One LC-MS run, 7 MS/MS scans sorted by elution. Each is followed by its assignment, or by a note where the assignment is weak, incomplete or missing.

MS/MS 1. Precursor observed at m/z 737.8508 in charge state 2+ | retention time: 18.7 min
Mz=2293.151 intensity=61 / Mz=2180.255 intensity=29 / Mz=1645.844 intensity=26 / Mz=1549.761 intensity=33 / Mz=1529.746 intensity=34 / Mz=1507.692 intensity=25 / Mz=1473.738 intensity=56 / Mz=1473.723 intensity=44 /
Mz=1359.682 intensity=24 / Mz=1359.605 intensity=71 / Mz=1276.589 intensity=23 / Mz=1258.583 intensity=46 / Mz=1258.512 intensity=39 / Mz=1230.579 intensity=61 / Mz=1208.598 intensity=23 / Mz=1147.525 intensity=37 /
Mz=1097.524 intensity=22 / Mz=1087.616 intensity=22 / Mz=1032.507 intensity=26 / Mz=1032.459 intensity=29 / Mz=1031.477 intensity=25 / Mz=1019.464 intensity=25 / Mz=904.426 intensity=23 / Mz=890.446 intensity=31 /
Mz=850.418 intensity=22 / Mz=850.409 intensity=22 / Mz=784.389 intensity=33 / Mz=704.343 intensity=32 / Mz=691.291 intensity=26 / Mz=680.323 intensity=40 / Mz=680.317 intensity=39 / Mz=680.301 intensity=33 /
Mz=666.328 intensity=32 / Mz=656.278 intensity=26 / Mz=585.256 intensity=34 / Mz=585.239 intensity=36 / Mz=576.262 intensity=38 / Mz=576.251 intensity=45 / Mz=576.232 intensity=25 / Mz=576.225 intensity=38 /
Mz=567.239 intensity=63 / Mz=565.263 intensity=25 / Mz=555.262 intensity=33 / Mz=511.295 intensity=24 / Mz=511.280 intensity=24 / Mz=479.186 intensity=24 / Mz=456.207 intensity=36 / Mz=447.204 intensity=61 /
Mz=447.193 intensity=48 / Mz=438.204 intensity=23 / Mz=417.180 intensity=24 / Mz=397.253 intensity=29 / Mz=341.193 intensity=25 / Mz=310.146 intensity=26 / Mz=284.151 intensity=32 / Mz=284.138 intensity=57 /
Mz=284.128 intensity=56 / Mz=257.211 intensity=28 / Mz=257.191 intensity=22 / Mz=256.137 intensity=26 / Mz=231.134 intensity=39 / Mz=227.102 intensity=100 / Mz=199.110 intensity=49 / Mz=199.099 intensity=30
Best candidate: TPEGAEAKPWYEP
ID confidence: 98%
Error: +6.4 ppm
Neutral mass: 1473.687 Da
Matched peaks: {"y5": 691.29, "y7": 890.45, "y8": 1019.46, "y10": 1147.53, "y11": 1276.59, "b2": 199.11, "b5": 456.21, "b6": 585.26, "b7": 656.28, "b8": 784.39, "b11": 1230.58, "b12": 1359.61, "b12 2+": 680.32, "y2-H2O": 227.10, "y4-H2O": 576.25, "y10-H2O 2+": 565.26, "y11-H2O": 1258.58, "b3-H2O": 310.15, "b5-H2O": 438.20, "b6-H2O": 567.24, "PEG internal": 284.13, "PWY internal": 447.20, "WYE internal": 479.19}

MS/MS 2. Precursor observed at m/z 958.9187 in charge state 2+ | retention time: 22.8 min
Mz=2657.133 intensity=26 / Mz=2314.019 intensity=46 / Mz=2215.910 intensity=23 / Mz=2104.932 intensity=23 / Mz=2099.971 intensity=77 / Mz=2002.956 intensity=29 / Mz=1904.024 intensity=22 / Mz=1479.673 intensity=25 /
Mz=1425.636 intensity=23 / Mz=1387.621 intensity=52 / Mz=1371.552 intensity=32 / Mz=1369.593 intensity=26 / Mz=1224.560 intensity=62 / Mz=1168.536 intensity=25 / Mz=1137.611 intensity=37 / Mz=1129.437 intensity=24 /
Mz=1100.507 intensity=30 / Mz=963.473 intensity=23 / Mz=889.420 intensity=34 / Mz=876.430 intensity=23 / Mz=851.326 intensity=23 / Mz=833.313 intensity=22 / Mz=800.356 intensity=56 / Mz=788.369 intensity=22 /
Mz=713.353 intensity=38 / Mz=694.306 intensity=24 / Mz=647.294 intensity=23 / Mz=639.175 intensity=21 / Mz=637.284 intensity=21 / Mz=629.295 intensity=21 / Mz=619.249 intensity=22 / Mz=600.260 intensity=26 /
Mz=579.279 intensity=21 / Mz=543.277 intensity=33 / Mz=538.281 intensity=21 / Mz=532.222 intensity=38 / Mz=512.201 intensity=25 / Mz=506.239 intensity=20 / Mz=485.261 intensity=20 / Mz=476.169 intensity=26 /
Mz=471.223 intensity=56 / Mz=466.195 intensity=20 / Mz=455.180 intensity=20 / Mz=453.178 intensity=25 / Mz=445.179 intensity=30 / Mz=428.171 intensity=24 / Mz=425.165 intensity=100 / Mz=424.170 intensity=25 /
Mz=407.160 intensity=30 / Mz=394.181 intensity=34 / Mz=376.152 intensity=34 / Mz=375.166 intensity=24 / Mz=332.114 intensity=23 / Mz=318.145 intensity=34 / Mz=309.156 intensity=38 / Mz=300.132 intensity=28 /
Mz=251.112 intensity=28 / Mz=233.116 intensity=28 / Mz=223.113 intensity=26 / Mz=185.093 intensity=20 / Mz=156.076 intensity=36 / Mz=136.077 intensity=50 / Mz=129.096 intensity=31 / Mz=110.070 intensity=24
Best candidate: GPYPDYSSSSYIEDSIH
ID confidence: 99%
Error: +6.1 ppm
Neutral mass: 1915.823 Da
Matched peaks: {"y1": 156.08, "y4": 471.22, "y5": 600.26, "y6": 713.35, "y7": 876.43, "y8": 963.47, "y11": 1224.56, "y12": 1387.62, "y12 2+": 694.31, "y14 2+": 800.36, "b3": 318.15, "y12-H2O": 1369.59, "b3-H2O": 300.13, "b5-H2O": 512.20, "EDS internal": 332.11, "YPD internal": 376.15, "YSSS internal": 425.17, "H immonium": 110.07, "Y immonium": 136.08}

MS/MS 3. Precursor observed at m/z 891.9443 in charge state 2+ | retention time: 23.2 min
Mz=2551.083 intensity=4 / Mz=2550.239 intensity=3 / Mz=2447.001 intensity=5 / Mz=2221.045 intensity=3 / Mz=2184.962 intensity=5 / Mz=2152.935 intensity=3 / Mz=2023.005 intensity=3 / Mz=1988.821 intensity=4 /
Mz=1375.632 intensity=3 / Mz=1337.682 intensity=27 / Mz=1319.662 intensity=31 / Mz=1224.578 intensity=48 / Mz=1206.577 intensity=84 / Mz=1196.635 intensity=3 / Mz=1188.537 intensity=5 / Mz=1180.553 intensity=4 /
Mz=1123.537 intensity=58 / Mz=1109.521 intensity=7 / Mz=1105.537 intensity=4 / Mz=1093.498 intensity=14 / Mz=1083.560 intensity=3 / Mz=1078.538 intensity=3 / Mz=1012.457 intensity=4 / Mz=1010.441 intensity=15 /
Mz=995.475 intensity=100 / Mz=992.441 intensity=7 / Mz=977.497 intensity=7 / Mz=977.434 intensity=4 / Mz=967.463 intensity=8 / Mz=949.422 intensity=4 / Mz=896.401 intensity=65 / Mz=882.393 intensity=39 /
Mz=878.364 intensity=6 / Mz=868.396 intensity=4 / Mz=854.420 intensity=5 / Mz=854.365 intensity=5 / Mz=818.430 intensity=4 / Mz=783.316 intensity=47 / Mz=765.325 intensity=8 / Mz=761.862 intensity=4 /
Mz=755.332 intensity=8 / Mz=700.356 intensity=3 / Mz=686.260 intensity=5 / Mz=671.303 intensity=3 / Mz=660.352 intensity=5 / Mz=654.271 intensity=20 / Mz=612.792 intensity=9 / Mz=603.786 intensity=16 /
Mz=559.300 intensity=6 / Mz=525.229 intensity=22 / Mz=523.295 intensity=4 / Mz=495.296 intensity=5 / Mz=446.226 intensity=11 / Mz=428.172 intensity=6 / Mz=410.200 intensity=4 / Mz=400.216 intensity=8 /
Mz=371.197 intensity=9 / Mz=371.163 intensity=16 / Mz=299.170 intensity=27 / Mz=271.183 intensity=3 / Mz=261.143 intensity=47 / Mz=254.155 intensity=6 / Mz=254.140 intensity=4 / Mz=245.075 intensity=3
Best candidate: LPPSQDEEVQTIGQIE
ID confidence: 60%
Next best: PPSQDEEVQTIGQIEL (30%)
Neutral mass: 1781.874 Da
Matched peaks, assuming the first: {"y2": 261.14, "y4": 446.23, "y5": 559.30, "y6": 660.35, "b5": 523.30, "b8": 896.40, "b9": 995.48, "b10": 1123.54, "b11": 1224.58, "b12": 1337.68, "y3-H2O": 371.20, "b8-H2O": 878.36, "b9-H2O": 977.43, "b10-H2O": 1105.54, "b11-H2O": 1206.58, "b12-H2O": 1319.66, "a5": 495.30, "a8": 868.40, "a9": 967.46, "DE internal": 245.08, "IGQ internal": 299.17, "QTIG internal": 400.22, "PPSQ internal": 410.20, "PSQD internal": 428.17, "PPSQD internal": 525.23, "PPSQDE internal": 654.27, "PSQDEE internal": 686.26}

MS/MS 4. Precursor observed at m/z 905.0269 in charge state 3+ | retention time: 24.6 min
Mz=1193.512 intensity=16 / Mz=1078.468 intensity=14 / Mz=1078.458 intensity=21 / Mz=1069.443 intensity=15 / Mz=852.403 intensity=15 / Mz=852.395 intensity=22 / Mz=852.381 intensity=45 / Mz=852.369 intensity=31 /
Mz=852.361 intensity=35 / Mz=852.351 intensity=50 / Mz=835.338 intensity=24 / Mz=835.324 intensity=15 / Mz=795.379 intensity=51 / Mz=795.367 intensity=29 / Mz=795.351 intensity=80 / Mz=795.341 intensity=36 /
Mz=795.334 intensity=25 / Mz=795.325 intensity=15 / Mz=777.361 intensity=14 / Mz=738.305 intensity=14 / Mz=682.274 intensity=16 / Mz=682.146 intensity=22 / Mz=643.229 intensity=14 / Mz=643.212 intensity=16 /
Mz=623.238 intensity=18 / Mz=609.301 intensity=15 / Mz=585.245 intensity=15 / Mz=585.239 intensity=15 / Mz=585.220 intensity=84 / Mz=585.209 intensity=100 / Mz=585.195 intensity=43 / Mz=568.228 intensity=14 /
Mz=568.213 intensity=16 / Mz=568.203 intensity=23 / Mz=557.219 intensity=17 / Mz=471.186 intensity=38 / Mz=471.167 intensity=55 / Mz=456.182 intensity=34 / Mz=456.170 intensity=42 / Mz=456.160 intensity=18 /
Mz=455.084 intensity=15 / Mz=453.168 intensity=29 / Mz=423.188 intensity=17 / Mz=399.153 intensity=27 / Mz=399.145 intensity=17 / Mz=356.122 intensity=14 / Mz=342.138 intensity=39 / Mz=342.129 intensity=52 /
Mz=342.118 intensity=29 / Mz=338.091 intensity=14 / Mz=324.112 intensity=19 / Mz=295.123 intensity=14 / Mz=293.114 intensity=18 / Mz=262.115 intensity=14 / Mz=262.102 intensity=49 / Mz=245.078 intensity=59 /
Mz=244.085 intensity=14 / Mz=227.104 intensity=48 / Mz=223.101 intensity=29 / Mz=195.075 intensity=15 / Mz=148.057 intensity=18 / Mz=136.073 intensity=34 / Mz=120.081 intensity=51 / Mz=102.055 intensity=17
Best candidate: NPEDEPLGPEDEDSFSNAESYENE
ID confidence: 90%
Error: +4.3 ppm
Neutral mass: 2712.059 Da
Matched peaks: {"y1": 148.06, "y2": 262.10, "b4": 456.17, "b5": 585.22, "b6": 682.27, "b7": 795.35, "b8": 852.37, "b10": 1078.47, "b11": 1193.51, "y2-H2O": 244.09, "y2-NH3": 245.08, "y5-H2O": 623.24, "b2-NH3": 195.08, "b3-NH3": 324.11, "b5-NH3": 568.20, "b7-H2O": 777.36, "b8-NH3": 835.34, "a5": 557.22, "PED internal": 342.13, "GPED internal": 399.15, "PEDE internal": 471.17, "PEDEP internal": 568.23, "E immonium": 102.06, "F immonium": 120.08, "Y immonium": 136.07}

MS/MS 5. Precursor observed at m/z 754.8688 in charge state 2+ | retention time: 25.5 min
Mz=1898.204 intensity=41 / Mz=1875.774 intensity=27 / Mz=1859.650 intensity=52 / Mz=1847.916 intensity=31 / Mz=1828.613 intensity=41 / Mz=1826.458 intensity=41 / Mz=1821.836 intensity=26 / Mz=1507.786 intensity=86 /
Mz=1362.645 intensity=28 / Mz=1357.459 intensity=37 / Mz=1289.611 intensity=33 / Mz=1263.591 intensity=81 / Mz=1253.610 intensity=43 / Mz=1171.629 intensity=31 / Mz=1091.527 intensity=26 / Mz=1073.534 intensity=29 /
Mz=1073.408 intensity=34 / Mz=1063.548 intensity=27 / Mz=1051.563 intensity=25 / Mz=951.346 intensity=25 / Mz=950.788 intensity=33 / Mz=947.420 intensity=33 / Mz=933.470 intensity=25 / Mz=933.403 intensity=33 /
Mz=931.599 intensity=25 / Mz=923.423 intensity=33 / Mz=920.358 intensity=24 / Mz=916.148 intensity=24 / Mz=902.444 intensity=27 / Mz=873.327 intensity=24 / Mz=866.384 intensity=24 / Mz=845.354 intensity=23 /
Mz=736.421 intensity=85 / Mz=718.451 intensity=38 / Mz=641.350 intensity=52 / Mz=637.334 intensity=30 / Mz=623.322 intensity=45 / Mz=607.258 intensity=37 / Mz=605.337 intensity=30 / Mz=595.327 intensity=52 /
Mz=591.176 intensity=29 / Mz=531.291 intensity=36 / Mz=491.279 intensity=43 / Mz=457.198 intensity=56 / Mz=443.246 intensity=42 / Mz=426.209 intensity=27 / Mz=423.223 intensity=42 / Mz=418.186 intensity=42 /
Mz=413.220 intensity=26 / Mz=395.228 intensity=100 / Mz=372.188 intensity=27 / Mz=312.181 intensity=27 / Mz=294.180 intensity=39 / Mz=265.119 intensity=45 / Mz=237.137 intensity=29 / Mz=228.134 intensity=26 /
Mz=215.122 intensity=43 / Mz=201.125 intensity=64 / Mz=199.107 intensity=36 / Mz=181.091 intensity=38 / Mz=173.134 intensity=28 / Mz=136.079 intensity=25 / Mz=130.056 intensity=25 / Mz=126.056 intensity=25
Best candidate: TYQDVGSLNIGDVQ
ID confidence: 90%
Error: +5.0 ppm
Neutral mass: 1507.723 Da
Matched peaks: {"y4": 418.19, "y5": 531.29, "y9": 902.44, "b2": 265.12, "b5": 607.26, "b10": 1091.53, "b12": 1263.59, "b13": 1362.65, "y2-H2O": 228.13, "b10-H2O": 1073.53, "a10": 1063.55}

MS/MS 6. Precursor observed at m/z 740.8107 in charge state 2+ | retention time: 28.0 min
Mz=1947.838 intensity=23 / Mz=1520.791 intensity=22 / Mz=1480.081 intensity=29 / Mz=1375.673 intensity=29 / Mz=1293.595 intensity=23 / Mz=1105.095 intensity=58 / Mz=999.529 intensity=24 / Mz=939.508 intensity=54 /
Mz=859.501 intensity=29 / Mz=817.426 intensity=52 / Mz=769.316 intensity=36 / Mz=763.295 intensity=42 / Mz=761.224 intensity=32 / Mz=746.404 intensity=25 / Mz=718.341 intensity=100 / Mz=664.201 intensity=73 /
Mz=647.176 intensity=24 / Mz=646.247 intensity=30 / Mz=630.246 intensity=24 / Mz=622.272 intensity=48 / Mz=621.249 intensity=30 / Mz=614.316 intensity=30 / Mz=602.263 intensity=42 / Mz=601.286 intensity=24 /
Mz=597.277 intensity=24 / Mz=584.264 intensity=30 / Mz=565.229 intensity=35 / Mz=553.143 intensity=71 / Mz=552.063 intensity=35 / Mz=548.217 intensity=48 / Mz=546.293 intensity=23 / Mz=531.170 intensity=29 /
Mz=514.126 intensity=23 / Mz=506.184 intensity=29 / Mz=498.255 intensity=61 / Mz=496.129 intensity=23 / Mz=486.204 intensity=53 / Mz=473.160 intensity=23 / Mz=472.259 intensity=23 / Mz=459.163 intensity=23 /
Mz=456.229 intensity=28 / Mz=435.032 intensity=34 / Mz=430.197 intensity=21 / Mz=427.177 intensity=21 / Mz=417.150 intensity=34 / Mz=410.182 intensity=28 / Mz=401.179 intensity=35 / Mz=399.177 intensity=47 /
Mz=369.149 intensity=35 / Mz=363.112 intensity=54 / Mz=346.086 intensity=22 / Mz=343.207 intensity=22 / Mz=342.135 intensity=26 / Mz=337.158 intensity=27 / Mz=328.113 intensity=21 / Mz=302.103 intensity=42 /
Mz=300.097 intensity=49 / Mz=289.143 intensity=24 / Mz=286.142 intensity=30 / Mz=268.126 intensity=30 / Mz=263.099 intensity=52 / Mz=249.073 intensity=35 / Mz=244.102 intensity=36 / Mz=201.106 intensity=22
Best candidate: FDLGDAVVDGENDD
ID confidence: 90%
Error: +4.5 ppm
Neutral mass: 1479.607 Da
Matched peaks: {"y2": 249.07, "y3": 363.11, "y6": 664.20, "y7": 763.30, "b2": 263.10, "b5": 548.22, "b7": 718.34, "b8": 817.43, "y3-NH3": 346.09, "y5-H2O": 531.17, "y6-NH3": 647.18, "DLG internal": 286.14}

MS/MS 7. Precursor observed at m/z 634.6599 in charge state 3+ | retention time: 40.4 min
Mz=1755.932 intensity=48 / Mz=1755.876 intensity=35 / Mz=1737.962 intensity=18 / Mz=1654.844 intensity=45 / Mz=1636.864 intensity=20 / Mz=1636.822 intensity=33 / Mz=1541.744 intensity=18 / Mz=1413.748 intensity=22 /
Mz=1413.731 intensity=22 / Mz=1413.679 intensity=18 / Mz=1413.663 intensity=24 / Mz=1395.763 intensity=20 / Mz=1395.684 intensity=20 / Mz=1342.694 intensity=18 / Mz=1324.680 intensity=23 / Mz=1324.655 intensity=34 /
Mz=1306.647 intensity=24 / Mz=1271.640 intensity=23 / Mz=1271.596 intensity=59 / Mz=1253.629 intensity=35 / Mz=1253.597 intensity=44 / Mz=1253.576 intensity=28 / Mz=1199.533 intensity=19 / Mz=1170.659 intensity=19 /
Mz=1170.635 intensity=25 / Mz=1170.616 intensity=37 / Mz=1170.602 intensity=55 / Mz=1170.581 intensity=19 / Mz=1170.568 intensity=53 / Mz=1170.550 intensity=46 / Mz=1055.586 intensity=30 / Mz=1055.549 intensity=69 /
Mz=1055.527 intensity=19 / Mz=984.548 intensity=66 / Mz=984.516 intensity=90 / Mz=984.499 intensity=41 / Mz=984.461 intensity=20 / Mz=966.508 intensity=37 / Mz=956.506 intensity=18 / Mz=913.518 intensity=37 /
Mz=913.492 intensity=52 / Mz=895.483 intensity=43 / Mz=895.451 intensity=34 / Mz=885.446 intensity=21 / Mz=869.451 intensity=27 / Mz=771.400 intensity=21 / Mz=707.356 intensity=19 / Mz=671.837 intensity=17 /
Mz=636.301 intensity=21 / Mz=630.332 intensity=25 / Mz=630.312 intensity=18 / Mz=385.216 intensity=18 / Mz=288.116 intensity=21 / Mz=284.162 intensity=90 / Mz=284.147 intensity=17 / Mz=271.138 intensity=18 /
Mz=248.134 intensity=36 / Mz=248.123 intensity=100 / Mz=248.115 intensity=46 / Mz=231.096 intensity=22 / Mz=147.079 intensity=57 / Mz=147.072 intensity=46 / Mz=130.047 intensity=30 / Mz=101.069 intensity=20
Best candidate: RFGQAATMEGIGAIGGTPPA
ID confidence: 90%
Error: +6.0 ppm
Neutral mass: 1900.958 Da
Matched peaks: {"y3": 284.16, "y4": 385.22, "y13": 1170.58, "y14": 1271.64, "y15": 1342.69, "y16": 1413.68, "y17": 1541.74, "y14-H2O": 1253.63, "y15-H2O": 1324.66, "y16-H2O": 1395.68, "Q immonium": 101.07}

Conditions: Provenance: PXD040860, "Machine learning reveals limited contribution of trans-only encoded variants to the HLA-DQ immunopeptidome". Species of origin: Homo sapiens. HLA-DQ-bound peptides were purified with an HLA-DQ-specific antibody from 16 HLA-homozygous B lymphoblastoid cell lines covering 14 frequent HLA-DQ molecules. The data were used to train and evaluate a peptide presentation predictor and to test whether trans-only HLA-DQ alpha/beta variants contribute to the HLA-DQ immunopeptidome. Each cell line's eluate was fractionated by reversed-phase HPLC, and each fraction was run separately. Sample conditions: run type: fraction series; strain: IHW09031; material: HLA-homozygous B lymphoblastoid cells; medium: RPMI with 15% fetal bovine serum and sodium pyruvate; extract: HLA-DQ-bound peptides (SPVL3 antibody affinity eluate); fraction: RP-HPLC fraction 21. No protease step here; the peptides were measured undigested. Acquisition was done on TripleTOF 5600.